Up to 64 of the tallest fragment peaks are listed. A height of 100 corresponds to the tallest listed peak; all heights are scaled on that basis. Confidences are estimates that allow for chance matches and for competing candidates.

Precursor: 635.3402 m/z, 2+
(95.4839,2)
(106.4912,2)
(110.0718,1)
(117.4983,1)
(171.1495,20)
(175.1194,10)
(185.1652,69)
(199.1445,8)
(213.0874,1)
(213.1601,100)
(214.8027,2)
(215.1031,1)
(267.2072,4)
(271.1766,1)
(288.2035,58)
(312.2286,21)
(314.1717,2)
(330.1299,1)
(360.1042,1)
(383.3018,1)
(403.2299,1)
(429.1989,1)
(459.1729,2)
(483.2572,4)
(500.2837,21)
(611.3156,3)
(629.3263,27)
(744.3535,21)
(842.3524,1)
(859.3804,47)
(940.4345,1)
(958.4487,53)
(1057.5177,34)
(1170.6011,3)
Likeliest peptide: VLVVDDEPDIR, 99%
Mods: none
Formula: C55H92N14O20
Calculated monoisotopic mass: 1268.6612 Da
Precursor mass error: +3.6 ppm
Matched intensity: 97%
Cleavages seen: 10 of 10
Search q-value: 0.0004
Protein: Putative Response regulator, CheY-like (NITINOP_1548, A0A0S4KVV2)
Location: 19-29
Peak assignments: {"171.1495": "internal-VV-CO", "175.1194": "y1", "185.1652": "a2", "199.1445": "internal-VV", "213.0874": "internal-PD", "213.1601": "b2", "215.1031": "internal-VD", "271.1766": "y2-NH3", "288.2035": "y2", "312.2286": "b3", "314.1717": "internal-VVD", "330.1299": "internal-VDD", "360.1042": "internal-DDE", "403.2299": "y3", "429.1989": "internal-VVDD", "459.1729": "internal-VDDE", "483.2572": "y4-NH3", "500.2837": "y4", "611.3156": "y5-H2O", "629.3263": "y5", "744.3535": "y6", "842.3524": "y7-NH3", "859.3804": "y7", "940.4345": "y8-H2O", "958.4487": "y8", "1057.5177": "y9", "1170.6011": "y10"}

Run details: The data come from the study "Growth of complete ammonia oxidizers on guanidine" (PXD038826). This sample is of Candidatus Nitrospira inopinata origin. Protein cleavage by trypsin. Peptides were fragmented with HCD and the spectra were recorded on Q Exactive HF.